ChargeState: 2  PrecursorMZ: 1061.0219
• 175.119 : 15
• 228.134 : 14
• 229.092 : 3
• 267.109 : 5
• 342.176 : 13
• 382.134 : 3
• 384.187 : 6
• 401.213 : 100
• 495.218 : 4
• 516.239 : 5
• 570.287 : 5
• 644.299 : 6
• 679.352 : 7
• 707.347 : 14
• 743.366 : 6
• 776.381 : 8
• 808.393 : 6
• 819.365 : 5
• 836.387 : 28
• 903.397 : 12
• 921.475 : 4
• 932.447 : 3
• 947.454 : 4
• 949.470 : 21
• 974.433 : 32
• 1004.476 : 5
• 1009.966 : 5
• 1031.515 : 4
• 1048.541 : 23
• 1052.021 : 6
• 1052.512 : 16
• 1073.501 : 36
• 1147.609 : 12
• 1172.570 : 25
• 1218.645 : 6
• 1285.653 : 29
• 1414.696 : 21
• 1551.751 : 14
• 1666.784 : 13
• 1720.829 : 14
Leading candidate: INNLDHELVVAC(+57.02)VQDPER (near certain)
Precursor mass error: -1.3 ppm
Matched intensity: 99%
Taxon: Moorella thermoacetica
Residues the ladder does not order: P16-E17
Peak identities:
401.213 → y3
1073.501 → y9
974.433 → y8
1285.653 → y11
836.387 → b7
1172.570 → y10
1048.541 → b9
1414.696 → y12
949.470 → b8
1052.512 → p-NH3^2
175.119 → y1
1551.751 → y13
1720.829 → b15
228.134 → b2
707.347 → b6
1666.784 → y14
342.176 → b3
1147.609 → b10
903.397 → y7
776.381 → y13^2
679.352 → a6
808.393 → a7
1052.021 → p-H2O^2
644.299 → y5
1218.645 → b11
743.366 → y6
384.187 → y3-NH3
570.287 → b5
516.239 → y4
1004.476 → y17^2
819.365 → b7-NH3
267.109 → int. HE
921.475 → a8
947.454 → y16^2
1031.515 → b9-NH3
495.218 → int. LDHE
932.447 → b8-NH3
382.134 → int. DHE
229.092 → int. NN

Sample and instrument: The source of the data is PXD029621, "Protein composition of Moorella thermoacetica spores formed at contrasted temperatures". The material is from Moorella thermoacetica ATCC 39073. Sample details: strain: ATCC 39073; material: spores; treatment: sporulation at 55 °C; medium: meat liver agar; extract: total spore protein extract. Digestion: trypsin. For these measurements the instrument was Exactive Plus and fragmentation was done by HCD.